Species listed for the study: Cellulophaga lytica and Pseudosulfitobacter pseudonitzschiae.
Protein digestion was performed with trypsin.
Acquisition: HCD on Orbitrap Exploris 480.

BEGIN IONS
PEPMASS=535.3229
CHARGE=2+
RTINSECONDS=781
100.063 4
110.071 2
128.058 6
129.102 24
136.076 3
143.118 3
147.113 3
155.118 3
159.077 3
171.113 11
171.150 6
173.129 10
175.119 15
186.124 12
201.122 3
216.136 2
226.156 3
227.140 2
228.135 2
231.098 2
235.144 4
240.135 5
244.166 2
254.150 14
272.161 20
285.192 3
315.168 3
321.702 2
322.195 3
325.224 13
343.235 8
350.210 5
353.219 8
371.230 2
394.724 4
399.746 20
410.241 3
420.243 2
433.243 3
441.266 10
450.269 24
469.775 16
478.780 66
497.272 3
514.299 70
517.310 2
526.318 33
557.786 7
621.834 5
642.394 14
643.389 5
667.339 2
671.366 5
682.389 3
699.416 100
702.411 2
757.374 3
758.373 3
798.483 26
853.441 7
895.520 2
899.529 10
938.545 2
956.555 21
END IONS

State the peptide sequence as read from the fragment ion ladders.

At charge 2+, a precursor m/z of 535.3229 gives a neutral mass of 1068.631 Da.

y series, read from the C-terminus, beginning at water plus a proton (19.018):
y1 175.119: +156.101 = R
y ion 514.299: +339.180 = a gap that this step does not resolve
y ion 642.394: +128.095 = K
y ion 699.416: +57.022 = G
y ion 798.483: +99.067 = V
y ion 899.529: +101.046 = T
y ion 956.555: +57.026 = G
From: last y ion; to: whole peptide (MH+); difference: 113.08 = L/I

Reading the b ions from the N-terminus, with a proton (1.007) as the start:
b2 171.113: +170.106 = a gap consistent with A + V, or G + L/I
b3 272.161: +101.048 = T
b4 371.230: +99.069 = V
b ion 895.520: +524.290 = a gap that this step does not resolve
Between the last b ion and the whole peptide (MH+ - H2O): 156.11 = R

From these steps alone: LGTVGK[gap 339.180]R. Leu and Ile weigh the same, so both are written L.

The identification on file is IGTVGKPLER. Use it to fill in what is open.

339.180 Da is PLE, whose residues add up to 339.179.
Its calculated mass is 1068.629 Da, and the precursor gives 1068.631.

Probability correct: 0.99
Assigned peaks:
- 175.119: y1
- 514.299: y4
- 642.394: y5
- 321.702: y5²⁺
- 699.416: y6
- 350.210: y6²⁺
- 798.483: y7
- 399.746: y7²⁺
- 899.529: y8
- 450.269: y8²⁺
- 956.555: y9
- 478.780: y9²⁺
- 171.113: b2
- 272.161: b3
- 371.230: b4
- 895.520: b9
- 497.272: y4-NH3
- 682.389: y6-NH3
- 441.266: y8-H2O²⁺
- 938.545: y9-H2O
- 469.775: y9-H2O²⁺
- 254.150: b3-H2O
- 353.219: b4-H2O
- 410.241: b5-H2O
- 143.118: a2
- 244.166: a3
- 343.235: a4
- 526.318: prec-H2O²⁺
- 159.077: internal-GT
- 173.129: internal-TV-CO
- 186.124: internal-GK
- 201.122: internal-TV
- 226.156: internal-KP
- 285.192: internal-VGK
- 315.168: internal-GTVG